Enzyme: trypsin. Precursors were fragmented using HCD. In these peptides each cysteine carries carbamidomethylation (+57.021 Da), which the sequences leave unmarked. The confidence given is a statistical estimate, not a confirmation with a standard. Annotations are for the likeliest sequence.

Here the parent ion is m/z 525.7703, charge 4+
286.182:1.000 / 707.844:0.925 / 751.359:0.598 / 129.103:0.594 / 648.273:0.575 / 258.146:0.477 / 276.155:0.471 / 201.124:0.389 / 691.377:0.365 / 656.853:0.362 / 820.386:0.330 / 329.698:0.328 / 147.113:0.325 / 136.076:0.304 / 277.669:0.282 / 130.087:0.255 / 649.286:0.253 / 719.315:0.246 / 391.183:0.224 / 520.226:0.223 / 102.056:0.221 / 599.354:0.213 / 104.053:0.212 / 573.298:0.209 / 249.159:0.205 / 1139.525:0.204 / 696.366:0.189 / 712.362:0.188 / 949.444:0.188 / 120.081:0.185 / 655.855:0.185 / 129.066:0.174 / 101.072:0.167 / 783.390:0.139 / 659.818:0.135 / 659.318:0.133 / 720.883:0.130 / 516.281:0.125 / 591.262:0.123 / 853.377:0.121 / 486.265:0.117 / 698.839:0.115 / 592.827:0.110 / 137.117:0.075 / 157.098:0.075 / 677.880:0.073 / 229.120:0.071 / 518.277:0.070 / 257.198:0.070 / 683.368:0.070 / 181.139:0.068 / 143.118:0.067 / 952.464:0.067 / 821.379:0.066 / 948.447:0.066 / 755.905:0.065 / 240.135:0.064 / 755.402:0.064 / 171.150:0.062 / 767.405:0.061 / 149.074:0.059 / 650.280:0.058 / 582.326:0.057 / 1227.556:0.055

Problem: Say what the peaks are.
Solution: 147.113 is y1 +K, 276.155 is y2 +E, 391.183 is y3 +D, 520.226 is y4 +E, 591.262 is y5 +A, 719.315 is y7 +AG, 659.318 is y12(2+), 707.844 is y13(2+) +P, 751.359 is y14(2+) +S, 257.198 is b2 +KK, 129.103 is b2(2+), 486.265 is b5 +GDG, 599.354 is b6 +I, 655.855 is b12(2+), 691.377 is b13(2+) +A, 755.402 is b15(2+) +AG, 130.087 is y1-NH3, 258.146 is y2-H2O, 698.839 is y13-H2O(2+), 582.326 is b6-NH3, 101.072 is AG-CO internal, 129.066 is AG internal, 201.124 is IS internal, 696.366 is PLREEA internal, 102.056 is immonium E, 659.818 is y12(2+) iso1, 755.905 is b15(2+) iso1

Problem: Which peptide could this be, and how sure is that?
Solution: {"KKGDGISPLREEAAGAEDEK": "very high, 99%"}

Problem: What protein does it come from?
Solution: Calmodulin-regulated spectrin-associated protein 2 (CAMSAP2, Q08AD1), residues 804 to 823.

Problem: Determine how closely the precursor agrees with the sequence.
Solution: The calculated m/z comes out at 525.7696, for an error of +1.2 ppm.

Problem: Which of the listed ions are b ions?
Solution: b2, b5, b6, b12, b13 and b15.

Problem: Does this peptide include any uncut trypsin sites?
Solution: Yes; the enzyme missed 3, after K1, K2 and R10.